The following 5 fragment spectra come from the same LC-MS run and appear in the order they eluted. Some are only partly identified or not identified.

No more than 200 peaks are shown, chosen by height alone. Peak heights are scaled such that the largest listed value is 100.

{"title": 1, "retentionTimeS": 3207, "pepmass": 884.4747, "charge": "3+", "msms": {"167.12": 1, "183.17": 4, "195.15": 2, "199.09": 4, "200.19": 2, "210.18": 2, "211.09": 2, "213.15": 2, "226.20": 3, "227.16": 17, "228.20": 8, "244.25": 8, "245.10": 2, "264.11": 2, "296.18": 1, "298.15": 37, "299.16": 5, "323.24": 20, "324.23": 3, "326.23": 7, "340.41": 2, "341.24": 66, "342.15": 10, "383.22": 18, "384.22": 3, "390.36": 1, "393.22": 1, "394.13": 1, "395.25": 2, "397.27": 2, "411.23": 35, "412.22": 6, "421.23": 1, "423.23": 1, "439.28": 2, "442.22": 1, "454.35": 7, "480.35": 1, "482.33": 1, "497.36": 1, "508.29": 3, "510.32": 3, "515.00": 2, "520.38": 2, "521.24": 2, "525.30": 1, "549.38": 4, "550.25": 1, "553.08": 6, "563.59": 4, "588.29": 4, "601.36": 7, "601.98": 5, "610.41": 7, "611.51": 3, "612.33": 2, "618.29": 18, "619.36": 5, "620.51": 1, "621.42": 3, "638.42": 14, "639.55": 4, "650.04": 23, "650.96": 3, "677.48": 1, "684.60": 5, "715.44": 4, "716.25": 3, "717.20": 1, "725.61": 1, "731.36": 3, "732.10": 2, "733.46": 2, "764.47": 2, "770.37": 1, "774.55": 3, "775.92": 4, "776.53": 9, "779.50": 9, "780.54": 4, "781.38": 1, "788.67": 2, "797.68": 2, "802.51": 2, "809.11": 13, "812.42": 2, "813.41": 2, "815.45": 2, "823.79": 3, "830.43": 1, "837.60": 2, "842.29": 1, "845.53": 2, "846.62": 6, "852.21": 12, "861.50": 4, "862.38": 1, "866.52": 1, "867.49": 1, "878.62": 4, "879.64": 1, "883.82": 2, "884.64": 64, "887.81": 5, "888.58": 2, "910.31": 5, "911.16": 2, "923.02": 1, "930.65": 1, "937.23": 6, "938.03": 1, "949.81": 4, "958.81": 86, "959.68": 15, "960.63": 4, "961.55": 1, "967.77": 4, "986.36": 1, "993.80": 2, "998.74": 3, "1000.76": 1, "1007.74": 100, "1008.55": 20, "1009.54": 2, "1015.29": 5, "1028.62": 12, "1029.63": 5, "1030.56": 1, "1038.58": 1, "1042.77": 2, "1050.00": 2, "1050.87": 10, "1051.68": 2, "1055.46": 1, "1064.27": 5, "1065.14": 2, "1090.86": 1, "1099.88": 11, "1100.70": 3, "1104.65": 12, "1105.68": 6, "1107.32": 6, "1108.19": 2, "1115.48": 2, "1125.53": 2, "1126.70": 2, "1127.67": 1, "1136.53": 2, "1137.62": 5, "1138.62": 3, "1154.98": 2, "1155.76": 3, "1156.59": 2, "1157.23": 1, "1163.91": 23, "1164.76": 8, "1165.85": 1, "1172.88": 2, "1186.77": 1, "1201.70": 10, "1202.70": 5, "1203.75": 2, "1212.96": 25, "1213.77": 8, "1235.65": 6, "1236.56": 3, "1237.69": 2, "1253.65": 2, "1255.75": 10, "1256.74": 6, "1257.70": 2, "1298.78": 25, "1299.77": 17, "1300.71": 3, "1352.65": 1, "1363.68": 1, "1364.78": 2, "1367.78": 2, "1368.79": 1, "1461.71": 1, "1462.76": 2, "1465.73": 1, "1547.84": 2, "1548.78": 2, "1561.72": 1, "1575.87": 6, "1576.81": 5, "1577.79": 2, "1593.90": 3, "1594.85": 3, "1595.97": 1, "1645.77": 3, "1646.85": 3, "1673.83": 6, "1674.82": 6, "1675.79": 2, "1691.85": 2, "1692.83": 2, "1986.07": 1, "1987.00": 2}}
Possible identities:
1. KVPEAIPPKPES(ph)PPPEVPEVLPPK [98%]
Modifications: phosphorylation on S12
Formula: C121H196N27O37P
Theoretical neutral mass: 2650.4023 Da
Taxon: Homo sapiens
Peak labels: b2-H2O at 210.18; y2-H2O at 226.20; y2-NH3 at 227.16; y2 at 244.25; y3-H2O at 323.24; y3 at 341.24; b5-NH3 at 508.29; a6 at 610.41; b6-NH3 at 621.42; b6 at 638.42; b6 M+1 at 639.55; y12++ at 650.04; y13-H3PO4++ at 684.60; y21+++ at 776.53; y7 at 779.50; y7 M+1 at 780.54; y22+++ or y23-H3PO4+++ at 809.11; y15++ at 846.62; precursor-H3PO4+++ at 852.21; y17++ or y18-H3PO4++ at 958.81; y18++ or y9 at 1007.74; y19-H3PO4++ at 1015.29; b20-H3PO4++ or y20-H3PO4++ at 1050.87; y19++ at 1064.27; y20++ or b20++ at 1099.88; y10 at 1104.65; y10 M+1 at 1105.68; b21-H3PO4++ at 1107.32; y22-H3PO4++ or y21++ at 1163.91; y11 at 1201.70; y11 M+1 at 1202.70; y22++ at 1212.96; b12-H3PO4 at 1255.75; b12-H3PO4 M+1 at 1256.74; y12 at 1298.78; y12 M+1 at 1299.77; b14 at 1547.84; b14 M+1 at 1548.78; y15-H3PO4 at 1593.90; y15-H2O at 1673.83

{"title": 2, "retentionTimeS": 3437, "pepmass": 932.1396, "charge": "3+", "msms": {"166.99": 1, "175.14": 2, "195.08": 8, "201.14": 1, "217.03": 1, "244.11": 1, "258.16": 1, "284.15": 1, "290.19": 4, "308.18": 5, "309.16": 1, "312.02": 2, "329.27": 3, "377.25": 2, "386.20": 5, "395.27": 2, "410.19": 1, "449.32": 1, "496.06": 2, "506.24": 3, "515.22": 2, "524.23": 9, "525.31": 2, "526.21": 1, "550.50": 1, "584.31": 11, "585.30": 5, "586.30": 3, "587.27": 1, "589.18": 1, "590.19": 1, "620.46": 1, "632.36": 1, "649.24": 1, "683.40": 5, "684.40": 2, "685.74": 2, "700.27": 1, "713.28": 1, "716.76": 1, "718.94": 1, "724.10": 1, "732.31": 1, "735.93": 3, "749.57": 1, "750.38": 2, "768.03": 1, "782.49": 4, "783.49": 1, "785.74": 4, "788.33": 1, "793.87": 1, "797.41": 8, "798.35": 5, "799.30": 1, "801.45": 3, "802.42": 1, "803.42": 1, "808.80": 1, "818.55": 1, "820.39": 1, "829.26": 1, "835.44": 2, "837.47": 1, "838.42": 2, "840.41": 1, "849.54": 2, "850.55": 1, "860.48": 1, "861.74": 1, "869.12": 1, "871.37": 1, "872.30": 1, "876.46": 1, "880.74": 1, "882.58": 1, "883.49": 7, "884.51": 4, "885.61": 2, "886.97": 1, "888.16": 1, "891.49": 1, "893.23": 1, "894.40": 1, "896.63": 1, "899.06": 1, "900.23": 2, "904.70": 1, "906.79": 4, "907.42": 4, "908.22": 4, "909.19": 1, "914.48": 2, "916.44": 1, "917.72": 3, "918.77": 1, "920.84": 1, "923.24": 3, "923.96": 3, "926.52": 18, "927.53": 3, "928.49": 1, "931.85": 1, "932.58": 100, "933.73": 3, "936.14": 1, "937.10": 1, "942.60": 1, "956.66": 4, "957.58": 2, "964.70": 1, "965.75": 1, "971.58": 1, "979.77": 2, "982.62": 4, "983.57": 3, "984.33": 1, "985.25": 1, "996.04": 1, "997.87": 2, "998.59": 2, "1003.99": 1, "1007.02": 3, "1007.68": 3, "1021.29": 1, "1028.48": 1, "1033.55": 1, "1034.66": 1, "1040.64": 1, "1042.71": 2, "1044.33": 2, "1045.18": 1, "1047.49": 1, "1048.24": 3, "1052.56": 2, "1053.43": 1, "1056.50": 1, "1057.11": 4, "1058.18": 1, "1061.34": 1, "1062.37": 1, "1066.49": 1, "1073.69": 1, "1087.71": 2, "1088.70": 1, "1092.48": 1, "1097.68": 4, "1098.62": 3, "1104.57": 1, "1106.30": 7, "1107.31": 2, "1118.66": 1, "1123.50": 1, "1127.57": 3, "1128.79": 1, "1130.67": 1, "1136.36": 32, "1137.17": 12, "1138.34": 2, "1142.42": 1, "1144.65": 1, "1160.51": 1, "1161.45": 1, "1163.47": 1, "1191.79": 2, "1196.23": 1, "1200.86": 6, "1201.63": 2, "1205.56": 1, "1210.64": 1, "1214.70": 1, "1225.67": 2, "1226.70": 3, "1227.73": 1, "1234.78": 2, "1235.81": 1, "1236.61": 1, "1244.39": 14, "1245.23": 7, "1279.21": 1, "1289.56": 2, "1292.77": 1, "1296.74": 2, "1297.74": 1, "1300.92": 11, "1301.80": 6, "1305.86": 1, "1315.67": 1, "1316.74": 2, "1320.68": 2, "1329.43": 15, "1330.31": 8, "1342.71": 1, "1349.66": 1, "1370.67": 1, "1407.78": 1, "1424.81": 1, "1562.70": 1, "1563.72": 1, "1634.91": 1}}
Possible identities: unidentified

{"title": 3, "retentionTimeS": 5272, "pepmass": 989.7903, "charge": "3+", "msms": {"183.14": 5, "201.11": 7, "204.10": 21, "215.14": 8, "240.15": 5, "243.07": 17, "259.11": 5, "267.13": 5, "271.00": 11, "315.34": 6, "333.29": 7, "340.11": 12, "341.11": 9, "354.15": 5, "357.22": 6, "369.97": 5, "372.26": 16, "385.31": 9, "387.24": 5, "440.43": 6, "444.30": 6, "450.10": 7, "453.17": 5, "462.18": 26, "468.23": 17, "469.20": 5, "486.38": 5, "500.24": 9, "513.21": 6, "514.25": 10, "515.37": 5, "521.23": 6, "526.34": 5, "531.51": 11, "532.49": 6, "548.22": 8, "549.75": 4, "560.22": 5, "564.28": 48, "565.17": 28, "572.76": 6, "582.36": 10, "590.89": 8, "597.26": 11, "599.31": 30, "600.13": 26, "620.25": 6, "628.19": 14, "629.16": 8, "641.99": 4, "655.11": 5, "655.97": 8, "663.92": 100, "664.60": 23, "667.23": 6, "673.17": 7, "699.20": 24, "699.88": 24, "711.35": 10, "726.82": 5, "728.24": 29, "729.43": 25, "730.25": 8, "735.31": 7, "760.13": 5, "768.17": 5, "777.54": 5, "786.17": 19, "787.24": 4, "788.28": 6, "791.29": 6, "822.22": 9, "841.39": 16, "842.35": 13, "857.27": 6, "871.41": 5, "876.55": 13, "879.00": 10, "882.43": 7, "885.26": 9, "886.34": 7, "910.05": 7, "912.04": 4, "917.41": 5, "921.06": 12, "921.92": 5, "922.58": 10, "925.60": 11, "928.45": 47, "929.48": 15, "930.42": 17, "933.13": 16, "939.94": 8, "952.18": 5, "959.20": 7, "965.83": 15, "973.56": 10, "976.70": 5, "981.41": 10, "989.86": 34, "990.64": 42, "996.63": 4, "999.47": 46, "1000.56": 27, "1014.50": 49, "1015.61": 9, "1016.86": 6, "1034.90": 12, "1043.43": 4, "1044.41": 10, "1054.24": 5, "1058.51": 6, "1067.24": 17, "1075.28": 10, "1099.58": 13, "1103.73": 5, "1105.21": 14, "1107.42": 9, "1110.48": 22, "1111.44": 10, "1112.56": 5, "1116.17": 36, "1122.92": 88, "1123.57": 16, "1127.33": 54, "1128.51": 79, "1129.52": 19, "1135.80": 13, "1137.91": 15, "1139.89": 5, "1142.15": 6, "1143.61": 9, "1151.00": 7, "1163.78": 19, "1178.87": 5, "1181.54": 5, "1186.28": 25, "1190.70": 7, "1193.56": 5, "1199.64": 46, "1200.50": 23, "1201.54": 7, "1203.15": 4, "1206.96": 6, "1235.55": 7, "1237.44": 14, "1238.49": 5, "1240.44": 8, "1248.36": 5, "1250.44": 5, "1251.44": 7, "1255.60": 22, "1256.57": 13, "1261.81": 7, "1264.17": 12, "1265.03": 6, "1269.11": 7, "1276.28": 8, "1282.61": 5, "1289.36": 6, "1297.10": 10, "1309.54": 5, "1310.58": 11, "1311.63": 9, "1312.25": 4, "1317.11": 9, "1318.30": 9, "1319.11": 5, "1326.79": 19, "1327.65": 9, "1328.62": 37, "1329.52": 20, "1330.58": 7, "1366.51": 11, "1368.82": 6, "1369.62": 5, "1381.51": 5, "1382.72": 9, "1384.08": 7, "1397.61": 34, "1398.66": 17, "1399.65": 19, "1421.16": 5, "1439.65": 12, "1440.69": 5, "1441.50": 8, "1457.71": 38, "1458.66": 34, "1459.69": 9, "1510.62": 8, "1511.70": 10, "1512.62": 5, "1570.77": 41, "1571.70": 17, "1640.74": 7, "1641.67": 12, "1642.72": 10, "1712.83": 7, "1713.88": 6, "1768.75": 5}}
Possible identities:
1. Q(deam)LDHEKSELQTSLEEAEASLEHEEGK [95%]
Modifications: deamidation on Q1
Formula: C123H195N33O52
Theoretical neutral mass: 2966.3629 Da
Taxon: Homo sapiens
Peak labels: y2 at 204.10; a2 at 215.14; b2 at 243.07; y3 at 333.29; y4 at 462.18; y9++ at 500.24; y5 at 599.31; b11++ at 655.97; y6-NH3 at 711.35; y6 at 728.24; b6-NH3 at 735.31; y14++ at 786.17; y7 at 841.39; b15++ at 885.26; y8 at 928.45; y8 M+1 at 929.48; y9 at 999.47; y10-H2O at 1110.48; y10-H2O M+1 at 1111.44; y10 at 1128.51; y10 M+1 at 1129.52; y11 at 1199.64; y11 M+1 at 1200.50; y22++ at 1237.44; b11 or y12-H2O at 1310.58; b23++ at 1318.30; y12 at 1328.62; y12 M+1 at 1329.52; b24++ at 1382.72; b12 at 1397.61; b12 M+1 at 1398.66; y13-H2O at 1439.65; y13-H2O M+1 at 1440.69; y13 at 1457.71; y13 M+1 at 1458.66; y14 at 1570.77; y14 M+1 at 1571.70; b15 at 1768.75

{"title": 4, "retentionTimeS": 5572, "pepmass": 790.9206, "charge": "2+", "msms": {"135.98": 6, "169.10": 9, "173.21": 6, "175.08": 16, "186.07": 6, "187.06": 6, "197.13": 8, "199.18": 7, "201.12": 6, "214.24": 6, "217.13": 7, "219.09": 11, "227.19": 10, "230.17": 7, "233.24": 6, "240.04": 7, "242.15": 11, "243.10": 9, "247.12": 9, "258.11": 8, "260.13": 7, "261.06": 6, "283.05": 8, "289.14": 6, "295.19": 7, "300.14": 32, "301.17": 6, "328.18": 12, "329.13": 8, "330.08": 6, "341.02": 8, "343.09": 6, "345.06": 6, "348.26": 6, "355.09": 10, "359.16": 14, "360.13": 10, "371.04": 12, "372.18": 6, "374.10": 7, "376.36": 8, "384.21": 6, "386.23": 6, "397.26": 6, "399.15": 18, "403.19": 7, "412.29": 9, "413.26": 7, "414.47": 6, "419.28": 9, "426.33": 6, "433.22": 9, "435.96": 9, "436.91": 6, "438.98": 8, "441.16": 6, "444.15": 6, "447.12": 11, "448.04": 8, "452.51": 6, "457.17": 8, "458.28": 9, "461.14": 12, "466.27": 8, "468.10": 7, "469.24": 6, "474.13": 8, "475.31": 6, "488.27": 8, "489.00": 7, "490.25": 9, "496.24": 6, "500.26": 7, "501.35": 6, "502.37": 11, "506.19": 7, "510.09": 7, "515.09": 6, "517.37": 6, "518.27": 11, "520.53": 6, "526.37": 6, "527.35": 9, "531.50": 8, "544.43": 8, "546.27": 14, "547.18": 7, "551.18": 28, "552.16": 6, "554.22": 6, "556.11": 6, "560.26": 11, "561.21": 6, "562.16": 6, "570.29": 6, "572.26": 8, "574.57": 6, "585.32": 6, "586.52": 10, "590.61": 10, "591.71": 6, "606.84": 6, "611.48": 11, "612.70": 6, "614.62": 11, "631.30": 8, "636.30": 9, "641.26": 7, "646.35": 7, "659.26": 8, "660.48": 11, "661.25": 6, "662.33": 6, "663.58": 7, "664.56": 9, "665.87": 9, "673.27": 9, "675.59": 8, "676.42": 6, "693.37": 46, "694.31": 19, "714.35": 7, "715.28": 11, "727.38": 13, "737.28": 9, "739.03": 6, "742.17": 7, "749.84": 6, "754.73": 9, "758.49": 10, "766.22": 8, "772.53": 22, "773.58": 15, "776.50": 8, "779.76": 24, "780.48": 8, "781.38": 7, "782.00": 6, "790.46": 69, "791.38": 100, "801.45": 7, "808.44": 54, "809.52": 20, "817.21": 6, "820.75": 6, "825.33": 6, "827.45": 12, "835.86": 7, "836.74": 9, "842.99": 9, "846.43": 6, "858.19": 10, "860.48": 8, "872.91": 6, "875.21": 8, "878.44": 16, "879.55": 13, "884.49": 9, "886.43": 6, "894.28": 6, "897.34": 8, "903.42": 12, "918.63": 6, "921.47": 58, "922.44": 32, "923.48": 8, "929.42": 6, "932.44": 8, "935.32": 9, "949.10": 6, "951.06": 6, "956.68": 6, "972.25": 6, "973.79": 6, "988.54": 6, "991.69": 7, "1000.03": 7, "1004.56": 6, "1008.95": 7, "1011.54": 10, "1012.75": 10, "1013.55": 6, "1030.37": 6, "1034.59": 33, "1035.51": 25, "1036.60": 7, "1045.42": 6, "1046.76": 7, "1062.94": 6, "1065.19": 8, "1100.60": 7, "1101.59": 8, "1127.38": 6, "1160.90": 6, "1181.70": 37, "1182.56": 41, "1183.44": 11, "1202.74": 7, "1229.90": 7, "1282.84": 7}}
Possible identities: unidentified

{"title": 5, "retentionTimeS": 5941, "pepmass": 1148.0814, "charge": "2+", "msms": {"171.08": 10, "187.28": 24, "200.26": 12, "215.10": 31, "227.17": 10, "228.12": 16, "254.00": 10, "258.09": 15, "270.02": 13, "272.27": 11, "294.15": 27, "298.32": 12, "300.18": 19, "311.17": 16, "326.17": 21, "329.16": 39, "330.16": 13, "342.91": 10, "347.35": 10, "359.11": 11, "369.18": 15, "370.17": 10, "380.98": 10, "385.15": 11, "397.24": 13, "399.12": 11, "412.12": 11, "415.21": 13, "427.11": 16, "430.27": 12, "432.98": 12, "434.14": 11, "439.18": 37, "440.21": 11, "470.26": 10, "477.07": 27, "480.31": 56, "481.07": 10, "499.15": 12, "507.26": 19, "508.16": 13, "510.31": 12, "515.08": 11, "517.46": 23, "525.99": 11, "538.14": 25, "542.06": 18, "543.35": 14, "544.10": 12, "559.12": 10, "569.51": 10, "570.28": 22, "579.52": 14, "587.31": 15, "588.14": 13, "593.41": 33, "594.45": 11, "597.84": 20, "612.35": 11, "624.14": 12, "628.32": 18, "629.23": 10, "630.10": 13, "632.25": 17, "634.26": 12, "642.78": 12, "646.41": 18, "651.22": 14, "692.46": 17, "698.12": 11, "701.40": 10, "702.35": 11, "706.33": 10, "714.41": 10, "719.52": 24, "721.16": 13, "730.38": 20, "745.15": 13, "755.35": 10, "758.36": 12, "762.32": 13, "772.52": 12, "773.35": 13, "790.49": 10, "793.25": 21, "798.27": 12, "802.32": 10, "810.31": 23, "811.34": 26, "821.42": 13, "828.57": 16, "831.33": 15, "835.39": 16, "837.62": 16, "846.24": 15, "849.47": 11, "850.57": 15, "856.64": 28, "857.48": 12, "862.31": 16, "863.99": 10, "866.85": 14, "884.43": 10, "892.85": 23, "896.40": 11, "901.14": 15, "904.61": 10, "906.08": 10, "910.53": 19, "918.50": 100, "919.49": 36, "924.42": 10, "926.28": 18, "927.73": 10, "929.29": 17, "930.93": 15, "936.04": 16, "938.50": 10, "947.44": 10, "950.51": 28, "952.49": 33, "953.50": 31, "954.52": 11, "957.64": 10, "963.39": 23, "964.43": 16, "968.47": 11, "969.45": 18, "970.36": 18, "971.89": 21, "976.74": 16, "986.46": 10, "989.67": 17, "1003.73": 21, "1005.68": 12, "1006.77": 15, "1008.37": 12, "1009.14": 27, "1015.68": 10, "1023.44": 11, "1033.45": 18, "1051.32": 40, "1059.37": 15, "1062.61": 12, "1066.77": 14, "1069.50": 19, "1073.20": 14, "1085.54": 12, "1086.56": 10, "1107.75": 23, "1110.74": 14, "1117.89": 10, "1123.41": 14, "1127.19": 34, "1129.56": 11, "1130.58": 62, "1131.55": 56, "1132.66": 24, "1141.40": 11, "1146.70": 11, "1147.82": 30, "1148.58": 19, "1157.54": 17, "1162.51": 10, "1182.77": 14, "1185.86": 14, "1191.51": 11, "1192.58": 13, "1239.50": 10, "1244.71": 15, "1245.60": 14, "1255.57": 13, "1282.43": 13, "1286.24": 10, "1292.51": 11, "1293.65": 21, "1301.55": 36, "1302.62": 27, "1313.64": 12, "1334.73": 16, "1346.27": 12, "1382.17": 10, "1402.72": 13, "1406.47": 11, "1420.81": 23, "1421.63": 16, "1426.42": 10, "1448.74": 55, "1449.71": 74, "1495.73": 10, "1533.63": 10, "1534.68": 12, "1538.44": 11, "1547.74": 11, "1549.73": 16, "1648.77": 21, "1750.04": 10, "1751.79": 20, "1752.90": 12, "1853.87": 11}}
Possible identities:
1. TLNLTCTVFGNPDPEVIWFK at M+1 [90%]
Taxon: Homo sapiens
Peak labels: b2 at 215.10; y2 at 294.15; b3-H2O at 311.17; b3 at 329.16; y3 at 480.31; b5 at 543.35; y4 at 593.41; y4 M+1 at 594.45; b6-H2O at 628.32; b6 at 646.41; y5 at 692.46; b7-NH3 at 730.38; y6 at 821.42; y7 at 918.50; y7 M+1 at 919.49; y8 or b10-NH3 at 1033.45; y9 at 1130.58; y9 M+1 at 1131.55; y10 at 1244.71; y10 M+1 at 1245.60; y11 at 1301.55; y11 M+1 at 1302.62; y12 at 1448.74; y13 at 1547.74; y14 at 1648.77; y15 at 1751.79; y15 M+1 at 1752.90

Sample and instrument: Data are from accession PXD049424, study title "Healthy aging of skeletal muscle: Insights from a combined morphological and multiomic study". The sample derives from Homo sapiens. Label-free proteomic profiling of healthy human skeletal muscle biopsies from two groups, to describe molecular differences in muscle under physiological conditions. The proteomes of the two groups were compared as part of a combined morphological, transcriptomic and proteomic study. Experimental condition: material: skeletal muscle biopsy; clinical group: healthy (no neuromuscular disorder); extract: whole tissue protein lysate, tryptic digest. Digestion of the proteins employed trypsin. Mass spectrometer Orbitrap Fusion Lumos, fragmentation HCD. Expect fragment mass errors of up to 0.5 m/z.